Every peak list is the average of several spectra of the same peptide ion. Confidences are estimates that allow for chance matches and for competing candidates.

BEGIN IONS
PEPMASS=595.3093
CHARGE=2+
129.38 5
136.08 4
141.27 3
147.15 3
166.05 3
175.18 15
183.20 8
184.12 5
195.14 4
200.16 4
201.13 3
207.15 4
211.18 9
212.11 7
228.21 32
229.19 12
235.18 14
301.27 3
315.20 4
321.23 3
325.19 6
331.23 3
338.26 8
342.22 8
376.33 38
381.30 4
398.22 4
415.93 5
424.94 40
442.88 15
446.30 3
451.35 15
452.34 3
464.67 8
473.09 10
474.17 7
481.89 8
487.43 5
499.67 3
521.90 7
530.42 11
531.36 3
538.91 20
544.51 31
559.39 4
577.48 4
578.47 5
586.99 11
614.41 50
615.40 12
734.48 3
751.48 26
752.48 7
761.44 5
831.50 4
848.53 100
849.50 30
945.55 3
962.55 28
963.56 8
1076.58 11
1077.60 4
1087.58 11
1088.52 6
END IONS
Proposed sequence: INNPHYLYR - 99%
PTMs: none | Theoretical neutral mass: 1188.6040 Da | Matched intensity: 68% | Bonds covered: 8 of 8
Explained peaks: y_6 848.53, y_4 614.41, y_6(2+) 424.94, y_5(2+) 376.33, b_2 228.21, y_6 M+1 849.50, y_7 962.55, y_5 751.48, y_8(2+) 538.91, y_3 451.35, y_1 175.18, y_4 M+1 615.40, y_8 1076.58, b_2-NH3 211.18, y_7 M+1 963.56, b_3 342.22, y_7(2+) 481.89, y_2 338.26, y_5 M+1 752.48, b_3-NH3 325.19, b_5-NH3 559.39, y_8 M+1 1077.60, immonium Y 136.08, a_2 200.16, y_6-NH3 831.50, y_3 M+1 452.34, y_5-NH3 734.48, y_7-NH3 945.55, y_2-NH3 321.23

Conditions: Sample organism: Zea mays. Which fragmentation method? HCD. Fragments were measured at unit resolution, so match them within 0.5 m/z.